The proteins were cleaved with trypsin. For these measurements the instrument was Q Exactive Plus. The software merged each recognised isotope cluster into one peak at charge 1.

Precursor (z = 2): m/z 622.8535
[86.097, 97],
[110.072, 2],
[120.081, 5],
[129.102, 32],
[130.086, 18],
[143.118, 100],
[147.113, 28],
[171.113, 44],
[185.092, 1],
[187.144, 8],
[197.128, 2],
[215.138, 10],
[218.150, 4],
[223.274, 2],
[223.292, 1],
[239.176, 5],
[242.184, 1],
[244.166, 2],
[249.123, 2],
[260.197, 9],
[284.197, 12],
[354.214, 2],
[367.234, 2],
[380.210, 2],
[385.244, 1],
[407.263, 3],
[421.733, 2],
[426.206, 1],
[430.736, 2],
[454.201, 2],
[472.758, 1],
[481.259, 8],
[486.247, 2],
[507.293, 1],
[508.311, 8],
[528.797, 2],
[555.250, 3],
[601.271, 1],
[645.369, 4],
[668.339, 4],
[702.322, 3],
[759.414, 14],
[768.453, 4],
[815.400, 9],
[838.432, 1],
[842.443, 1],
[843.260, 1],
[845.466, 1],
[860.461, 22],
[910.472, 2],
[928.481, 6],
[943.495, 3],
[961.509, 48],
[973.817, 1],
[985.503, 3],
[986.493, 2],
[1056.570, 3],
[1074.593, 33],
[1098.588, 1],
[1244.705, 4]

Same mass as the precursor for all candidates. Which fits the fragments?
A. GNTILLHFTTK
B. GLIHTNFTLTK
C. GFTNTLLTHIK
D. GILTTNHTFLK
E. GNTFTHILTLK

D. How many b and y ions match? 2 for A, 7 for B, 4 for C, 17 for D and 4 for E.

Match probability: 99%
Interpreted peaks: L/I immonium at 86.097 | H immonium at 110.072 | F immonium at 120.081 | y1-H2O at 129.102 | y1-NH3 at 130.086 | a2 at 143.118 | y1 at 147.113 | b2 at 171.113 | int(LT-CO) at 187.144 | int(LT-H2O) at 197.128 | int(LT) at 215.138 | y2-H2O at 242.184 | int(TF) at 249.123 | y2 at 260.197 | b3 at 284.197 | b4-H2O at 367.234 | y6++ at 380.210 | b4 at 385.244 | y3 at 407.263 | y7-H2O++ at 421.733 | y7++ at 430.736 | int(TTNH) at 454.201 | y8++ at 481.259 | y4 at 508.311 | y9-H2O++ at 528.797 | y5 at 645.369 | y6 at 759.414 | y7-H2O at 842.443 | y7 at 860.461 | y8-H2O at 943.495 | y8 at 961.509 | b9 at 985.503 | y9 at 1074.593 | b10 at 1098.588 | p at 1244.705